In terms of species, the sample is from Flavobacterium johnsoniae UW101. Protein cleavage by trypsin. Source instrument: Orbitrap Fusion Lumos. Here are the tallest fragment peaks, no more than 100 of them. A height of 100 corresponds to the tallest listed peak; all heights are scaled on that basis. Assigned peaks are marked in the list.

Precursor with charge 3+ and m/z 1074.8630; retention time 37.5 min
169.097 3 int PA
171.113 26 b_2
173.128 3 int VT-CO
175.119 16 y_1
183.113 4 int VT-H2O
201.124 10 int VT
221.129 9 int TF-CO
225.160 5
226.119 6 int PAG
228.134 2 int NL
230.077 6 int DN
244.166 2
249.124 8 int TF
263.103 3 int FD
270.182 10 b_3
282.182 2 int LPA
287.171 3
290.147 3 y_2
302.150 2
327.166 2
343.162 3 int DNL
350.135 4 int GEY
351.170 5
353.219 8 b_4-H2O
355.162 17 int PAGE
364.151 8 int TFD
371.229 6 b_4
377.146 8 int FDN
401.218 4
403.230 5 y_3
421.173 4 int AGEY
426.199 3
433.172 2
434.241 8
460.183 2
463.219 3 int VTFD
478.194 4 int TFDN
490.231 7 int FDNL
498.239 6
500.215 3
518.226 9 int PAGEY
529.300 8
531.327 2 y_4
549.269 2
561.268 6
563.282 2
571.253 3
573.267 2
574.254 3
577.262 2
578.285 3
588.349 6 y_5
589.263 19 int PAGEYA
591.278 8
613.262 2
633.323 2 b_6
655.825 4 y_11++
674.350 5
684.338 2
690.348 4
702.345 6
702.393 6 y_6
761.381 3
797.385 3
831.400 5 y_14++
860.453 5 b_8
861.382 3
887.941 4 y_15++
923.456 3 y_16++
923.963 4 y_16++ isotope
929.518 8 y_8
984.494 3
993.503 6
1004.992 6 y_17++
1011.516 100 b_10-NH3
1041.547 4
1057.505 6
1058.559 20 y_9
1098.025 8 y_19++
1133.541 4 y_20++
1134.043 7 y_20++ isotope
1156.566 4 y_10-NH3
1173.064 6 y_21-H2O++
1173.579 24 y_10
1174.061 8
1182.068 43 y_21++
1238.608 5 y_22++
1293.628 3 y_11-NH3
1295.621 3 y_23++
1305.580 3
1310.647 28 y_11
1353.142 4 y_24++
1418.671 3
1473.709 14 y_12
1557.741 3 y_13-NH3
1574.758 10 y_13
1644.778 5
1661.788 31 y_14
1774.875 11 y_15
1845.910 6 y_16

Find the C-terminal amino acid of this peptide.
Arginine [R].

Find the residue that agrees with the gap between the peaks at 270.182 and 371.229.
With a residue mass of 101.048, threonine (T) matches the gap of 101.047.

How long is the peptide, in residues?
The peptide is 29 residues long.

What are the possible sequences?
AVVTFDNLPAGEYAISTYHDENINGKLDR
Chance of being right: 0.99
Alternative assignments: none

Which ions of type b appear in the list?
b2, b3, b4, b6 and b8.

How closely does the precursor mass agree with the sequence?
The expected m/z is 1074.8616, making the error +1.3 ppm.